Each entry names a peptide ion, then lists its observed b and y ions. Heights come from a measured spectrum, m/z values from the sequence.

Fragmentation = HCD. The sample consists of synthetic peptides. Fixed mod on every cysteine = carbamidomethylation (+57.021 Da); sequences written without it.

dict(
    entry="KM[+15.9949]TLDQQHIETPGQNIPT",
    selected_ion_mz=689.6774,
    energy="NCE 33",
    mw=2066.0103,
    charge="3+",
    mzs=[120.066, 217.118, 276.138, 499.740, 556.282, 605.296, 620.803, 671.327, 733.355, 748.364, 812.393, 861.413, 869.415, 925.957, 1111.556, 1240.599, 1341.647],
    intensities=[3, 100, 2, 3, 3, 3, 5, 11, 1, 5, 7, 4, 9, 2, 2, 2, 1],
    annotation=["y1", "y2", "b2", "b8²⁺", "b9²⁺", "b5", "b10²⁺", "b11²⁺", "b6", "b13²⁺", "b14²⁺", "b7", "b15²⁺", "b16²⁺", "b9", "b10", "b11"]
)

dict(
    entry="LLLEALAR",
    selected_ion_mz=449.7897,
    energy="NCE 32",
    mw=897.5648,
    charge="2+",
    mzs=[175.119, 227.175, 246.156, 359.240, 430.277, 559.320, 672.404, 785.488],
    intensities=[8, 29, 4, 5, 33, 45, 100, 18],
    annotation=["y1", "b2", "y2", "y3", "y4", "y5", "y6", "y7"]
)

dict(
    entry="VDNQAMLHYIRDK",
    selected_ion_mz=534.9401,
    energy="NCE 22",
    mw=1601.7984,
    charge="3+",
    mzs=[215.103, 538.289, 573.808, 637.837, 694.859, 752.372],
    intensities=[29, 12, 25, 12, 100, 100],
    annotation=["b2", "y8²⁺", "y9²⁺", "y10²⁺", "y11²⁺", "y12²⁺"]
)

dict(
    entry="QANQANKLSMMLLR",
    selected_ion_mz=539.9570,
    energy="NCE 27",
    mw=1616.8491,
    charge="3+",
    mzs=[175.119, 200.103, 266.667, 288.203, 314.146, 332.188, 375.704, 378.193, 401.287, 432.246, 434.735, 442.204, 478.251, 496.293, 513.242, 532.328, 553.315, 588.833, 627.284, 652.862, 663.368, 709.884, 745.403, 750.400, 755.379, 863.484, 955.496, 991.579, 1105.622, 1176.659],
    intensities=[12, 11, 5, 10, 13, 5, 2, 2, 29, 2, 1, 1, 3, 8, 2, 62, 17, 29, 3, 13, 46, 44, 23, 100, 4, 25, 2, 2, 2, 2],
    annotation=["y1", "b2", "y4²⁺", "y2", "b3", "y5²⁺", "y6²⁺", "b7²⁺", "y3", "y7²⁺", "b8²⁺", "b4", "b9²⁺", "y8²⁺", "b5", "y4", "y9²⁺", "y10²⁺", "b6", "y11²⁺", "y5", "y12²⁺", "y13²⁺", "y6", "b7", "y7", "b9", "y8", "y9", "y10"]
)

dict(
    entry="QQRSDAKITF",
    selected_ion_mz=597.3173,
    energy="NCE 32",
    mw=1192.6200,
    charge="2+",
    mzs=[166.086, 267.134, 407.712, 464.254, 514.778, 615.284, 686.322, 814.417, 927.501],
    intensities=[29, 63, 32, 72, 42, 39, 34, 100, 43],
    annotation=["y1", "y2", "b7²⁺", "b8²⁺", "b9²⁺", "b5", "b6", "b7", "b8"]
)

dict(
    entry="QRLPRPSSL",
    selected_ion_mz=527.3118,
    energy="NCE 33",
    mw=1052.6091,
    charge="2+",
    mzs=[132.102, 219.134, 285.167, 306.166, 326.206, 328.690, 398.251, 403.219, 418.248, 461.764, 463.283, 559.320, 651.405, 656.373, 769.457],
    intensities=[16, 27, 35, 4, 41, 6, 15, 34, 6, 67, 14, 6, 12, 100, 85],
    annotation=["y1", "y2", "b2", "y3", "b5²⁺", "y6²⁺", "b3", "y4", "b7²⁺", "b8²⁺", "y8²⁺", "y5", "b5", "y6", "y7"]
)

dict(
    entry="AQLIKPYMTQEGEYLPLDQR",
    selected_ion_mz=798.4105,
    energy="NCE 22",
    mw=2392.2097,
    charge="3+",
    mzs=[175.119, 200.103, 303.178, 313.187, 314.674, 371.216, 418.204, 426.271, 452.748, 523.789, 531.289, 545.780, 554.366, 587.818, 610.301, 628.341, 652.339, 674.331, 680.850, 724.854, 741.425, 745.371, 814.482, 826.903, 883.445, 904.489, 920.433, 945.523, 984.480, 1033.531, 1041.022, 1046.570, 1090.553, 1097.564, 1174.629, 1219.595, 1303.672, 1489.736, 1652.799, 1765.883],
    intensities=[1, 12, 8, 11, 11, 2, 3, 9, 2, 1, 1, 1, 2, 5, 2, 100, 10, 2, 5, 2, 26, 25, 2, 20, 9, 22, 2, 7, 3, 5, 3, 6, 18, 7, 4, 5, 3, 3, 1, 1],
    annotation=["y1", "b2", "y2", "b3", "y5²⁺", "y6²⁺", "y3", "b4", "y7²⁺", "b9²⁺", "y4", "y9²⁺", "b5", "b10²⁺", "y10²⁺", "y5", "b11²⁺", "y11²⁺", "b12²⁺", "y12²⁺", "y6", "b13²⁺", "b7", "b14²⁺", "b15²⁺", "y7", "y15²⁺", "b8", "y16²⁺", "y8", "y17²⁺", "b9", "y9", "y18²⁺", "b10", "y10", "b11", "b13", "b14", "b15"]
)

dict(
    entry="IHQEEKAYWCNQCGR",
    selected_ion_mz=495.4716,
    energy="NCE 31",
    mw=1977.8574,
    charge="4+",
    mzs=[175.119, 196.589, 232.140, 251.150, 260.618, 379.209, 383.198, 392.171, 395.861, 418.717, 500.248, 508.251, 520.230, 593.288, 634.273, 637.294, 673.303, 730.325, 765.389, 794.303, 836.426, 999.489],
    intensities=[20, 2, 68, 62, 3, 15, 2, 100, 13, 8, 24, 14, 36, 24, 29, 18, 9, 6, 7, 3, 9, 6],
    annotation=["y1", "y3²⁺", "y2", "b2", "y4²⁺", "b3", "b6²⁺", "y3", "b9³⁺", "b7²⁺", "b8²⁺", "b4", "y4", "b9²⁺", "y5", "b5", "b10²⁺", "b11²⁺", "b6", "y6", "b7", "b8"]
)

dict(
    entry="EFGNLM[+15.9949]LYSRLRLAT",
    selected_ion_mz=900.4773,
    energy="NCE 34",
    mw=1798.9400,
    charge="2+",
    mzs=[120.066, 191.103, 277.118, 304.187, 334.140, 408.756, 448.183, 460.288, 490.288, 546.830, 561.267, 573.372, 676.890, 729.473, 748.888, 805.430, 816.505, 835.956, 840.948, 979.568, 1092.652],
    intensities=[17, 22, 83, 11, 44, 6, 100, 50, 17, 67, 61, 78, 17, 22, 44, 61, 39, 56, 44, 22, 28],
    annotation=["y1", "y2", "b2", "y3", "b3", "y7²⁺", "b4", "y4", "y8²⁺", "y9²⁺", "b5", "y5", "y11²⁺", "y6", "b12²⁺", "b13²⁺", "y7", "y14²⁺", "b14²⁺", "y8", "y9"]
)

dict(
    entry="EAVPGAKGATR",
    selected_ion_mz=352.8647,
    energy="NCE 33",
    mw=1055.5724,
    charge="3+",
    mzs=[175.119, 201.087, 266.664, 276.167, 302.182, 330.693, 347.204, 379.219, 404.225, 428.754, 532.320, 603.357, 660.379, 757.432],
    intensities=[21, 6, 15, 7, 7, 44, 7, 100, 87, 3, 30, 26, 74, 8],
    annotation=["y1", "b2", "y5²⁺", "y2", "y6²⁺", "y7²⁺", "y3", "y8²⁺", "y4", "y9²⁺", "y5", "y6", "y7", "y8"]
)

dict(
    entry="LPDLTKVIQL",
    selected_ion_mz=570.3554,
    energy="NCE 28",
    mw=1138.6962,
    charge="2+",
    mzs=[132.102, 211.144, 260.160, 326.171, 373.245, 439.255, 440.779, 504.808, 513.813, 540.303, 600.408, 668.398, 701.456, 767.466, 814.540, 880.550, 929.567, 1008.609, 1026.619],
    intensities=[5, 8, 10, 11, 3, 6, 1, 12, 100, 2, 4, 3, 12, 14, 9, 15, 23, 5, 12],
    annotation=["y1", "b2", "y2", "b3", "y3", "b4", "b8²⁺", "b9²⁺", "y9²⁺", "b5", "y5", "b6", "y6", "b7", "y7", "b8", "y8", "b9", "y9"]
)

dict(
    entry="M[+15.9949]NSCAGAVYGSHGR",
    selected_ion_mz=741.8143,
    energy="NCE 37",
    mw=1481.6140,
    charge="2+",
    mzs=[175.119, 232.140, 262.086, 349.118, 369.199, 452.225, 456.231, 513.253, 676.316, 775.385, 846.422, 903.443, 974.480, 1134.511, 1221.543, 1335.586],
    intensities=[14, 18, 58, 28, 10, 4, 9, 41, 67, 43, 28, 100, 65, 47, 41, 5],
    annotation=["y1", "y2", "b2", "b3", "y3", "y9²⁺", "y4", "y5", "y6", "y7", "y8", "y9", "y10", "y11", "y12", "y13"]
)